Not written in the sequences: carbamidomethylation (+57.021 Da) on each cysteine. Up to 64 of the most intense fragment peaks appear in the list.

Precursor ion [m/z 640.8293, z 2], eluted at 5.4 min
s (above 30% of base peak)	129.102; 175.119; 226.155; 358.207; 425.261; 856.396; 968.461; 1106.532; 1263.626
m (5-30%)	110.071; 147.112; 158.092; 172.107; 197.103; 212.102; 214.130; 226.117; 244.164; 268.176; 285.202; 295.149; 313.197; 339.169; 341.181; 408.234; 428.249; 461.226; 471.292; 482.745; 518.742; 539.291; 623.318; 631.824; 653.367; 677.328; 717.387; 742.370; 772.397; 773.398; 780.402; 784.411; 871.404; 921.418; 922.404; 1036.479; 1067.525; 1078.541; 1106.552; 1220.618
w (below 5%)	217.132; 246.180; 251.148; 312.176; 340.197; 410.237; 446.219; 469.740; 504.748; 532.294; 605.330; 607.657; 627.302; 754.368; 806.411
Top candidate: GRVPEMADLHR
Estimated probability: 0.99
Monoisotopic mass: 1279.6455 Da
Precursor error: -1.2 ppm
Bond coverage: 7 of 10
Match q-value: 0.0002
Interpreted peaks: H immonium 110.071, y1-NH3+ 158.092, y1+ 175.119, b2-NH3+ 197.103, b2+ 214.130, int. LH 251.148, a3+ 285.202, y2-NH3+ 295.149, y2+ 312.176, b3+ 313.197, y3-NH3+ 408.234, y3+ 425.261, b5+ 539.291, p-H2O++ 631.824, y6+ 742.370, b8+ 856.396, y7+ 871.404, y8+ 968.461, y9+ 1067.525, a10+ 1078.541, b10+ 1106.532

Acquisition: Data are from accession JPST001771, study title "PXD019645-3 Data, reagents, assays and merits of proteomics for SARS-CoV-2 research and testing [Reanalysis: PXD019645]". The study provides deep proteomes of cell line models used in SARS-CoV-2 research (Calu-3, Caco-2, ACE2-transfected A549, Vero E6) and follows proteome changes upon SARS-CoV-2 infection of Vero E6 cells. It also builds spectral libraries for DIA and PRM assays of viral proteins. Recorded for this sample: material: cells. Protease: trypsin. Spectra were acquired on Orbitrap Fusion Lumos.